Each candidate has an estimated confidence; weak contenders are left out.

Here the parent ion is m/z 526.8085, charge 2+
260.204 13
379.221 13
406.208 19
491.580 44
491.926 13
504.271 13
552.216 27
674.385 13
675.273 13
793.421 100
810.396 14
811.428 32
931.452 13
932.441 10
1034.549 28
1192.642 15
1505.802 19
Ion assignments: 674.385: y6 | 811.428: y7 | 793.421: b7
Peptide call: KIHGEIDIK (0.65); alternatively anything else (0.35)
Neutral mass: 1051.602 Da

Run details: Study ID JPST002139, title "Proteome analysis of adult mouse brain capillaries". The sample was prepared from Mus musculus. Brain capillary fractions isolated from single mouse brains and whole brain lysates; trypsin digestion with phase transfer surfactant; nanoLC on TripleTOF, information-dependent acquisition (IDA) and DIA/SWATH for quantification. Conditions of this sample: time: adult. Proteins were subjected to digestion with trypsin. MS instrument: TripleTOF 5600.